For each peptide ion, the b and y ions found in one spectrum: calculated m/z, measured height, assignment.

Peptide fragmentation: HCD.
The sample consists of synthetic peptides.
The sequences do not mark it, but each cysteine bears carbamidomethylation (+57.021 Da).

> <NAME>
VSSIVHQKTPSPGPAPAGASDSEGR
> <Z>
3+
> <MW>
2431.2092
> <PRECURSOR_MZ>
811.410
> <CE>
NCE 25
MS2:
{187.108, 19} <b2>
{232.140, 98} <y2>
{274.140, 27} <b3>
{387.224, 118} <b4>
{448.215, 137} <y4>
{473.715, 425} <y10^2+>
{486.292, 65} <b5>
{539.306, 20} <b10^2+>
{557.760, 157} <y12^2+>
{582.822, 81} <b11^2+>
{586.271, 22} <y13^2+>
{623.351, 125} <b6>
{631.349, 56} <b12^2+>
{634.797, 1000} <y14^2+>
{659.859, 134} <b13^2+>
{708.386, 44} <b14^2+>
{721.311, 35} <y7>
{726.839, 259} <y16^2+>
{743.904, 743} <b15^2+>
{751.410, 140} <b7>
{777.363, 108} <y17^2+>
{792.431, 39} <b16^2+>
{827.949, 99} <b17^2+>
{841.411, 176} <y18^2+>
{849.370, 75} <y9>
{879.505, 63} <b8>
{891.979, 32} <b19^2+>
{905.440, 204} <y19^2+>
{946.422, 836} <y10>
{973.969, 378} <y20^2+>
{980.552, 73} <b9>
{993.008, 73} <b21^2+>
{1017.460, 45} <y11>
{1023.504, 138} <y21^2+>
{1101.045, 56} <b23^2+>
{1114.512, 75} <y12>
{1164.637, 198} <b11>
{1171.534, 74} <y13>
{1268.587, 68} <y14>
{1318.711, 43} <b13>
{1452.671, 38} <y16>
{1486.801, 62} <b15>
//

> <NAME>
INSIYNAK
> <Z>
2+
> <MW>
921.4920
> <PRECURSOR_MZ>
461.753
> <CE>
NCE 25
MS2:
{147.113, 74} <y1>
{218.150, 180} <y2>
{228.134, 537} <b2>
{315.166, 177} <b3>
{332.193, 83} <y3>
{348.190, 11} <y6^2+>
{405.211, 29} <y7^2+>
{495.256, 598} <y4>
{608.340, 156} <y5>
{695.372, 1000} <y6>
{809.415, 766} <y7>
//

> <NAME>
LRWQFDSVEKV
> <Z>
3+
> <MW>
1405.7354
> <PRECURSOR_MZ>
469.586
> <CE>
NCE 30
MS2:
{118.086, 172} <y1>
{228.640, 29} <b3^2+>
{237.650, 70} <y4^2+>
{246.181, 381} <y2>
{270.192, 238} <b2>
{292.669, 112} <b4^2+>
{366.203, 76} <b5^2+>
{375.224, 406} <y3>
{456.272, 182} <b3>
{467.233, 41} <b7^2+>
{474.292, 231} <y4>
{561.324, 580} <y5>
{584.330, 1000} <b4>
{647.333, 34} <y10^2+>
{676.351, 418} <y6>
{731.399, 145} <b5>
{823.420, 84} <y7>
{846.426, 149} <b6>
{933.458, 57} <b7>
//

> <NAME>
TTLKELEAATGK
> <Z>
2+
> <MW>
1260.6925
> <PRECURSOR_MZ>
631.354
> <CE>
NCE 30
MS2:
{147.113, 242} <y1>
{203.103, 403} <b2>
{204.134, 465} <y2>
{305.182, 409} <y3>
{316.187, 44} <b3>
{376.219, 204} <y4>
{408.229, 15} <b7^2+>
{443.748, 35} <b8^2+>
{444.282, 70} <b4>
{447.256, 274} <y5>
{473.764, 446} <y9^2+>
{479.266, 30} <b9^2+>
{530.306, 675} <y10^2+>
{558.301, 44} <b11^2+>
{573.324, 216} <b5>
{576.299, 243} <y6>
{580.830, 303} <y11^2+>
{686.408, 92} <b6>
{689.383, 440} <y7>
{815.451, 105} <b7>
{818.425, 1000} <y8>
{886.488, 91} <b8>
{946.520, 526} <y9>
{957.525, 103} <b9>
{1058.573, 53} <b10>
{1059.604, 265} <y10>
{1115.594, 31} <b11>
//

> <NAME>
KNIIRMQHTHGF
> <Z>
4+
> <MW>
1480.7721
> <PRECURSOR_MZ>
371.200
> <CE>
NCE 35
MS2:
{166.086, 1000} <y1>
{223.108, 326} <y2>
{243.145, 28} <b2>
{299.640, 56} <y5^2+>
{313.211, 24} <b5^2+>
{338.496, 22} <y8^3+>
{356.229, 44} <b3>
{360.167, 302} <y3>
{376.191, 38} <y9^3+>
{378.731, 24} <b6^2+>
{413.885, 57} <y10^3+>
{461.214, 179} <y4>
{507.240, 95} <y8^2+>
{511.290, 68} <b8^2+>
{563.782, 324} <y9^2+>
{598.273, 64} <y5>
{620.324, 98} <y10^2+>
//

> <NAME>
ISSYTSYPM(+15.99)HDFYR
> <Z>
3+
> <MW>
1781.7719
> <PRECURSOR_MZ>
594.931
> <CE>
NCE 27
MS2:
{175.119, 56} <y1>
{201.123, 513} <b2>
{288.155, 35} <b3>
{338.182, 27} <y2>
{369.172, 26} <y5^2+>
{442.690, 14} <y6^2+>
{451.219, 10} <b4>
{485.251, 123} <y3>
{491.216, 600} <y7^2+>
{572.748, 225} <y8^2+>
{600.278, 92} <y4>
{616.264, 266} <y9^2+>
{649.772, 7} <b11^2+>
{666.788, 642} <y10^2+>
{737.337, 119} <y5>
{748.319, 306} <y11^2+>
{791.835, 914} <y12^2+>
{802.362, 6} <b7>
{835.351, 1000} <y13^2+>
{884.372, 40} <y6>
{981.425, 621} <y7>
{1144.488, 67} <y8>
{1231.520, 96} <y9>
{1332.568, 44} <y10>
//

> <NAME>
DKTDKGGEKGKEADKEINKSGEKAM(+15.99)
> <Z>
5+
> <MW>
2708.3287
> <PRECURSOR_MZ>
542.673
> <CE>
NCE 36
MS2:
{166.053, 248} <y1>
{173.092, 51} <b3^2+>
{237.090, 135} <y2>
{244.129, 393} <b2>
{256.130, 21} <y7^3+>
{319.644, 229} <y6^2+>
{323.164, 18} <b6^2+>
{345.177, 121} <b3>
{365.185, 161} <y3>
{382.203, 64} <b11^3+>
{383.692, 167} <y7^2+>
{416.196, 22} <b8^2+>
{417.552, 172} <y11^3+>
{425.218, 60} <b12^3+>
{440.713, 134} <y8^2+>
{448.897, 70} <b13^3+>
{455.894, 70} <y12^3+>
{460.204, 198} <b4>
{479.573, 184} <y13^3+>
{480.243, 170} <b9^2+>
{487.239, 222} <b14^3+>
{494.228, 153} <y4>
{497.255, 221} <y9^2+>
{508.754, 18} <b10^2+>
{529.937, 153} <b15^3+>
{551.249, 904} <y5>
{561.777, 314} <y10^2+>
{565.286, 90} <y15^3+>
{572.801, 83} <b11^2+>
{572.951, 206} <b16^3+>
{584.293, 201} <y16^3+>
{588.299, 127} <b5>
{610.646, 307} <b17^3+>
{625.824, 247} <y11^2+>
{626.991, 126} <y17^3+>
{637.323, 266} <b12^2+>
{638.281, 1000} <y6>
{645.320, 58} <b6>
{648.660, 83} <b18^3+>
{672.841, 143} <b13^2+>
{683.338, 114} <y12^2+>
{689.013, 59} <y19^3+>
{691.359, 162} <b19^3+>
{702.342, 107} <b7>
{708.020, 293} <y20^3+>
{718.856, 97} <y13^2+>
{730.355, 124} <b14^2+>
{750.718, 44} <y21^3+>
{766.376, 85} <y7>
{783.377, 98} <y14^2+>
{794.402, 59} <b15^2+>
{858.924, 39} <b16^2+>
{875.936, 31} <y16^2+>
{880.419, 45} <y8>
{915.466, 55} <b17^2+>
//

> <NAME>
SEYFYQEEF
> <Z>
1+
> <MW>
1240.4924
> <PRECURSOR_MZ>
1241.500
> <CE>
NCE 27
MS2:
{166.086, 125} <y1>
{217.082, 221} <b2>
{295.129, 54} <y2>
{380.145, 1000} <b3>
{424.171, 78} <y3>
{527.214, 586} <b4>
{552.230, 205} <y4>
{690.277, 269} <b5>
{715.293, 113} <y5>
{818.336, 145} <b6>
{862.362, 42} <y6>
{947.378, 222} <b7>
{1025.425, 34} <y7>
{1076.421, 85} <b8>
//

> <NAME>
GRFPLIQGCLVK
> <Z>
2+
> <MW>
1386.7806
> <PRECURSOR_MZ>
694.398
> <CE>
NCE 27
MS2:
{147.113, 891} <y1>
{214.130, 247} <b2>
{246.181, 612} <y2>
{359.265, 196} <y3>
{361.198, 179} <b3>
{406.742, 157} <b7^2+>
{409.234, 189} <y7^2+>
{435.253, 60} <b8^2+>
{514.302, 106} <y9^2+>
{515.269, 598} <b9^2+>
{519.296, 49} <y4>
{571.335, 177} <b5>
{571.811, 479} <b10^2+>
{576.317, 321} <y5>
{587.836, 101} <y10^2+>
{621.345, 292} <b11^2+>
{684.419, 580} <b6>
{704.376, 356} <y6>
{812.478, 479} <b7>
{817.460, 168} <y7>
{869.499, 210} <b8>
{1027.597, 339} <y9>
{1029.530, 662} <b9>
{1142.614, 992} <b10>
{1174.665, 298} <y10>
{1241.682, 1000} <b11>
//

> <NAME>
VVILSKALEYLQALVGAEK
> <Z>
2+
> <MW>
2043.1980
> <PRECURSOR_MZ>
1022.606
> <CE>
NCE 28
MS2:
{147.113, 613} <y1>
{199.144, 442} <b2>
{312.228, 564} <b3>
{404.214, 702} <y4>
{425.312, 347} <b4>
{503.282, 336} <y5>
{687.404, 270} <y7>
{711.476, 278} <b7>
{714.927, 387} <b13^2+>
{810.454, 268} <y15^2+>
{815.462, 288} <y8>
{923.538, 464} <y17^2+>
{928.546, 352} <y9>
{1091.609, 566} <y10>
{1116.666, 230} <b10>
{1220.652, 600} <y11>
{1333.736, 667} <y12>
{1404.773, 1000} <y13>
{1532.868, 359} <y14>
{1619.900, 509} <y15>
//

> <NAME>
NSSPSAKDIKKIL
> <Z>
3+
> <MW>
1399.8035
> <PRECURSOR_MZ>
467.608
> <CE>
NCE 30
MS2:
{132.102, 104} <y1>
{202.082, 345} <b2>
{245.186, 158} <y2>
{289.114, 37} <b3>
{307.734, 524} <y5^2+>
{365.247, 30} <y6^2+>
{373.281, 121} <y3>
{429.295, 20} <y7^2+>
{464.813, 45} <y8^2+>
{501.376, 124} <y4>
{508.329, 148} <y9^2+>
{556.856, 1000} <y10^2+>
{600.372, 525} <y11^2+>
{614.460, 50} <y5>
{643.888, 340} <y12^2+>
{729.487, 47} <y6>
{787.358, 29} <b8>
{857.582, 27} <y7>
{928.619, 24} <y8>
{1015.651, 25} <y9>
//

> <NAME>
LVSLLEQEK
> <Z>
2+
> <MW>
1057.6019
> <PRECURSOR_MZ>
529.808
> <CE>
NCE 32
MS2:
{147.113, 222} <y1>
{213.160, 338} <b2>
{300.192, 80} <b3>
{404.214, 71} <y3>
{473.266, 25} <y8^2+>
{533.257, 131} <y4>
{646.341, 243} <y5>
{759.425, 114} <y6>
{846.457, 1000} <y7>
{945.525, 100} <y8>
//